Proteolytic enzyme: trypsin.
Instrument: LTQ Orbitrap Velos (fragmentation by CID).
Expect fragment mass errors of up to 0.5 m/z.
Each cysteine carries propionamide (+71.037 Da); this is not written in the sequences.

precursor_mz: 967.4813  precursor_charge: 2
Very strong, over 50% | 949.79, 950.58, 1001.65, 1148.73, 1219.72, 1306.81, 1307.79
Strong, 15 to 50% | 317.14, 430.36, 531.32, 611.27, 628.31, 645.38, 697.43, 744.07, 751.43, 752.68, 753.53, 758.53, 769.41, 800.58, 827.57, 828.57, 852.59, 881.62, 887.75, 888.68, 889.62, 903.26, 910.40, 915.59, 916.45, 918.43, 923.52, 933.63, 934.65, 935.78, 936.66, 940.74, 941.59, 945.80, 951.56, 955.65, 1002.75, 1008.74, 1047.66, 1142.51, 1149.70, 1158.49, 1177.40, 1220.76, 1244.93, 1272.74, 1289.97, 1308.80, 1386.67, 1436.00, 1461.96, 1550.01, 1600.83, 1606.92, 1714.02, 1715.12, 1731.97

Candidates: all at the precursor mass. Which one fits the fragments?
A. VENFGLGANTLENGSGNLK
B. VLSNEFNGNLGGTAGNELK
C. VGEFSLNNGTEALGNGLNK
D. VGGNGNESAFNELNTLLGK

Answer: D

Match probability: 99%
Peak identities: 1148.73 (y10), 1306.81 (y12), 1001.65 (y9), 1307.79 (y12 isotope), 1219.72 (y11), 889.62 (y17^2), 1149.70 (y10 isotope), 645.38 (y6), 1220.76 (y11 isotope), 1436.00 (y13), 887.75 (y8), 918.43 (y18^2), 611.27 (b7-NH3), 1002.75 (y9 isotope), 758.53 (y7), 916.45 (b10-NH3), 1158.49 (b12-H2O), 531.32 (y5), 1600.83 (b16-NH3), 430.36 (y4), 769.41 (b9-NH3), 1606.92 (y15), 628.31 (b7), 933.63 (b10), 697.43 (b8-H2O), 888.68 (y8 isotope), 1047.66 (b11), 1550.01 (y14), 1386.67 (b14-NH3)